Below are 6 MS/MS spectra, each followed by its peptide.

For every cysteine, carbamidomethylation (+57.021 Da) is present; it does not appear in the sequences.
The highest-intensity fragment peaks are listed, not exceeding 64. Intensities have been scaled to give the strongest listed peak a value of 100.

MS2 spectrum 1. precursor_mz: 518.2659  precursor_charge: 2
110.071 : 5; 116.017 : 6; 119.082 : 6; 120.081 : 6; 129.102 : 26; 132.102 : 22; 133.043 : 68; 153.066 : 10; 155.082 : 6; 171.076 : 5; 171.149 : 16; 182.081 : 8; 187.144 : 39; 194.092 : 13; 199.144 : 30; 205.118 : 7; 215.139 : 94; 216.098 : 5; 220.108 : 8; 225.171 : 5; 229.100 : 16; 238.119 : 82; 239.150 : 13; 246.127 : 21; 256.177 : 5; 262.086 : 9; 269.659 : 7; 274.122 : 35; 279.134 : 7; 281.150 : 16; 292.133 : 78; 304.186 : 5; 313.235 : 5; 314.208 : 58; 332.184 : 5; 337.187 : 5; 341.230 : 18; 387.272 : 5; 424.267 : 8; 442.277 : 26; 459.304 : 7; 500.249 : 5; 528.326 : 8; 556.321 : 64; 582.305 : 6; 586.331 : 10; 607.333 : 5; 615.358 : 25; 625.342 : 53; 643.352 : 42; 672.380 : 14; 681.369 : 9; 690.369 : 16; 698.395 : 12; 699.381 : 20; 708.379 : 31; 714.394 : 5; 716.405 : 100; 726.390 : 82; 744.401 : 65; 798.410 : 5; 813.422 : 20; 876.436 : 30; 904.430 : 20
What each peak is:
- y1 +L, 132.102
- y2 +C, 292.133
- b3 +RLA, 341.230
- b4 +T, 442.277
- b5 +N, 556.321
- b6 +S, 643.352
- b7 +T, 744.401
- b8 +C, 904.430
- y2-H2O, 274.122
- b4-H2O, 424.267
- b5-H2O²⁺, 269.659
- b6-H2O, 625.342
- b7-H2O, 726.390
- a3, 313.235
- a5, 528.326
- a6, 615.358
- a7, 716.405
- a8, 876.436
- imm(C(cam)), 133.043
Proposed sequence: RLATNSTCL
Est. probability: 99%

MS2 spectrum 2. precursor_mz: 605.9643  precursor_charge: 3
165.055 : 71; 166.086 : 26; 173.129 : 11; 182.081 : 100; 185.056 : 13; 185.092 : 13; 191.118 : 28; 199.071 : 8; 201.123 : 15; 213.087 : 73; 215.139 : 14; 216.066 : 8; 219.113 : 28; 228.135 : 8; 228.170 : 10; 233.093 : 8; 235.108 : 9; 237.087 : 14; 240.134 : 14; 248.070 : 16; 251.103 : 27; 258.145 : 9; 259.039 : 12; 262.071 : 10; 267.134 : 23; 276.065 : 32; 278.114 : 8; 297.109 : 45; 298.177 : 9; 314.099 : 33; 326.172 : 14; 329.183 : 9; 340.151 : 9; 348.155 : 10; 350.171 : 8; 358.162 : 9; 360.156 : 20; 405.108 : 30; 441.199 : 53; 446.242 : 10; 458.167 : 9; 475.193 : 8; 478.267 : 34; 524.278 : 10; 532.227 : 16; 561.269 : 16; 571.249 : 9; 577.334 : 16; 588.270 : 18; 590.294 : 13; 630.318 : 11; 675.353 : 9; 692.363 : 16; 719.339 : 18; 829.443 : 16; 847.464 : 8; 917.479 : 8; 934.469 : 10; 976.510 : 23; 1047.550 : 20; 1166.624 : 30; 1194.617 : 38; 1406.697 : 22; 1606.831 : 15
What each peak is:
- y1 +Y, 182.081
- y2 +D, 297.109
- b2 +FA, 219.113
- b3 +E, 348.155
- b5 +KN, 590.294
- b6 +E, 719.339
- b8 +KS, 934.469
- b9 +L, 1047.550
- b9²⁺, 524.278
- b10 +F, 1194.617
- b12 +PD, 1406.697
- a2, 191.118
- a10, 1166.624
- PDI internal, 326.172
- AEK internal, 329.183
- FPD internal, 360.156
- PDID internal, 441.199
Proposed sequence: FAEKNEKSLFPDIDY
Est. probability: 99%

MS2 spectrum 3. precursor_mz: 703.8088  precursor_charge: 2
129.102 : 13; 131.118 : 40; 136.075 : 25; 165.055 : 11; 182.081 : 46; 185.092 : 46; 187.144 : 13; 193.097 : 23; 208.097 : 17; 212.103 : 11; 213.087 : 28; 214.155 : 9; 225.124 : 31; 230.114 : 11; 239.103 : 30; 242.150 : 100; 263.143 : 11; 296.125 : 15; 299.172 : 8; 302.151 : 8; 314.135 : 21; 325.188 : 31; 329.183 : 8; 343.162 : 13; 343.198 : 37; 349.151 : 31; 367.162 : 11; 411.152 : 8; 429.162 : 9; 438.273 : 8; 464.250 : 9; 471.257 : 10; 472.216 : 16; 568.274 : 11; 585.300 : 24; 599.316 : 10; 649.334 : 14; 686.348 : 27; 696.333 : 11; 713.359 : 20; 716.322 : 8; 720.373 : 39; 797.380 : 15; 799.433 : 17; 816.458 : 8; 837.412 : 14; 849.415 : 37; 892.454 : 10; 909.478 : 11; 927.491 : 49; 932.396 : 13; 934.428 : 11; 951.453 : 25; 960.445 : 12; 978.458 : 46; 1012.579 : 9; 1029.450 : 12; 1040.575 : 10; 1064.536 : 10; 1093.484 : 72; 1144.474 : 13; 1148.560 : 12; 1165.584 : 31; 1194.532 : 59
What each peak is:
- y2 +ML, 263.143
- y5 +RTE, 649.334
- y6 +A, 720.373
- y7 +E, 849.415
- y8 +E, 978.458
- y9 +D, 1093.484
- y10 +T, 1194.532
- b2 +DP, 213.087
- b3 +T, 314.135
- b4 +D, 429.162
- b10, 1144.474
- y8-H2O, 960.445
- b3-H2O, 296.125
- b4-H2O, 411.152
- a2, 185.092
Proposed sequence: DPTDEEARTEML
Est. probability: 99%

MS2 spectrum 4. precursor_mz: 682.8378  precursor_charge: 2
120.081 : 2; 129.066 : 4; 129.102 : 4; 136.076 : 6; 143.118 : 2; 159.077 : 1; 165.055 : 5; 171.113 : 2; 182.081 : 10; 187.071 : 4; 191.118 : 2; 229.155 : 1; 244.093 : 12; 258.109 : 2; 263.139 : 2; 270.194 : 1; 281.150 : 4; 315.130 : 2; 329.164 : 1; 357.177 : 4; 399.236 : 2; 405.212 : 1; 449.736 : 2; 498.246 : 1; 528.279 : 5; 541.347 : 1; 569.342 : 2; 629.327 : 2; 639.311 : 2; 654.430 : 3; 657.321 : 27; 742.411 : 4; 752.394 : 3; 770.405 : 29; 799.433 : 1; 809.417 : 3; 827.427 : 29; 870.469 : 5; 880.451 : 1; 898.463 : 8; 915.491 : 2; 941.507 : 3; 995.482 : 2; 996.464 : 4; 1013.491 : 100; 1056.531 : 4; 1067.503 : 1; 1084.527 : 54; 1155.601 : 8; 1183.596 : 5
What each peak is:
- y1 +Y, 182.081
- y2 +V, 281.150
- b2 +RI, 270.194
- b3 +E, 399.236
- b4 +E, 528.279
- b5 +E, 657.321
- b6 +L, 770.405
- b7 +G, 827.427
- b8 +A, 898.463
- b8²⁺, 449.736
- b9 +D, 1013.491
- b10 +A, 1084.527
- b11 +V, 1183.596
- y2-H2O, 263.139
- b5-H2O, 639.311
- b6-H2O, 752.394
- b7-H2O, 809.417
- b7-H2O²⁺, 405.212
- b8-H2O, 880.451
- b9-H2O, 995.482
- b9-NH3, 996.464
- b9-H2O²⁺, 498.246
- b10-NH3, 1067.503
- a5, 629.327
- a6, 742.411
- a7, 799.433
- a8, 870.469
- a10, 1056.531
- a11, 1155.601
- GA internal, 129.066
- LG-CO internal, 143.118
- AD-CO internal, 159.077
- LG internal, 171.113
- AD internal, 187.071
- GAD internal, 244.093
- ADA internal, 258.109
- GADA internal, 315.130
- LGAD internal, 357.177
- imm(Y), 136.076
Proposed sequence: RIEEELGADAVY
Est. probability: 99%

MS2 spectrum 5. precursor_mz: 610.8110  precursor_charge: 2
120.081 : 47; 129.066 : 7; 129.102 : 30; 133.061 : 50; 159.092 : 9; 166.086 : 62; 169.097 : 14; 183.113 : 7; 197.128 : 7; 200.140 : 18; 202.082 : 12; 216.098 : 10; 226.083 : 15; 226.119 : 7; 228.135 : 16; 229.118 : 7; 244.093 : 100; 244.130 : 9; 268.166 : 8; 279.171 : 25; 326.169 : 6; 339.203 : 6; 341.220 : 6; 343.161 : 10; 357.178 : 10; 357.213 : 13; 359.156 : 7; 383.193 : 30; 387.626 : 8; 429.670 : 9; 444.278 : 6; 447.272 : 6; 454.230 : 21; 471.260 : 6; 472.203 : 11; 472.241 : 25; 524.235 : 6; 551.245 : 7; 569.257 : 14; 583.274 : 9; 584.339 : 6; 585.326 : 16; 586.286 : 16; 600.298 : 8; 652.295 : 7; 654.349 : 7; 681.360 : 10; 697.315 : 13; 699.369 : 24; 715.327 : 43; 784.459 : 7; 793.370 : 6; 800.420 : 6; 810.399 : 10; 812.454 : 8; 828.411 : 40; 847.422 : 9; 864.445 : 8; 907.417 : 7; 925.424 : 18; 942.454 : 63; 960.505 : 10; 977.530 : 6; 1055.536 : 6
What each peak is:
- y1 +F, 166.086
- y2 +L, 279.171
- y7, 864.445
- y8 +L, 977.530
- b2 +DQ, 244.093
- b3 +L, 357.178
- b4 +D, 472.203
- b5 +K, 600.298
- b6 +D, 715.327
- b7 +I, 828.411
- b8 +N, 942.454
- b9 +L, 1055.536
- y7-NH3, 847.422
- y8-NH3, 960.505
- b2-H2O, 226.083
- b5-NH3, 583.274
- b6-H2O, 697.315
- b7-H2O, 810.399
- b8-NH3, 925.424
- a2, 216.098
- a7, 800.420
- IN-CO internal, 200.140
- IN internal, 228.135
- LD internal, 229.118
- DK internal, 244.130
- INL internal, 341.220
- DIN internal, 343.161
- LDK internal, 357.213
- DKD internal, 359.156
- KDIN internal, 471.260
- LDKD internal, 472.241
- imm(F), 120.081
Proposed sequence: DQLDKDINLF
Est. probability: 99%

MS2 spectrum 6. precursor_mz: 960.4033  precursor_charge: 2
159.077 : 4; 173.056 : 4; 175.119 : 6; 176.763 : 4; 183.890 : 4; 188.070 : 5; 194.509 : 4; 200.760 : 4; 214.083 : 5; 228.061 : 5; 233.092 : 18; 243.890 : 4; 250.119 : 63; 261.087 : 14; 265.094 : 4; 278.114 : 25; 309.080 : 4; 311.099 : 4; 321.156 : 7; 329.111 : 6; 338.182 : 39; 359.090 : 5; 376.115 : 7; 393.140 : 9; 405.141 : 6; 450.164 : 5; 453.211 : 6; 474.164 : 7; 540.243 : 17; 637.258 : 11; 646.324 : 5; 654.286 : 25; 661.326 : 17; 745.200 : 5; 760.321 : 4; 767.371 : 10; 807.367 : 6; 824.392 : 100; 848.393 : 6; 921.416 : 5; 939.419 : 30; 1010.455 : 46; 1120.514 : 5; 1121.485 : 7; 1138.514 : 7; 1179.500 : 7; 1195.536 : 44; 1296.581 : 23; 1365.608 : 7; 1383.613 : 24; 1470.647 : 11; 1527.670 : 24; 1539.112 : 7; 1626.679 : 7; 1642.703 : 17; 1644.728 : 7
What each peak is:
- y2 +RY, 338.182
- y3 +D, 453.211
- y4 +S, 540.243
- y5 +N, 654.286
- y6 +L, 767.371
- y7 +G, 824.392
- y8 +D, 939.419
- y9 +A, 1010.455
- y10 +Q, 1138.514
- y11 +G, 1195.536
- y12 +T, 1296.581
- y13 +S, 1383.613
- y14 +S, 1470.647
- y15 +G, 1527.670
- y16 +D, 1642.703
- b2 +NY, 278.114
- b3 +D, 393.140
- b4 +G, 450.164
- y2-NH3, 321.156
- y5-NH3, 637.258
- y7-NH3, 807.367
- y8-H2O, 921.416
- y10-H2O, 1120.514
- y10-NH3, 1121.485
- y13-H2O, 1365.608
- b2-NH3, 261.087
- b3-NH3, 376.115
- a2, 250.119
- TG internal, 159.077
- DG internal, 173.056
Proposed sequence: NYDGSSTGQADGLNSDRY
Est. probability: 99%

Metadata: Taxonomy: Caenorhabditis elegans. The protein sample was treated with chymotrypsin for digestion.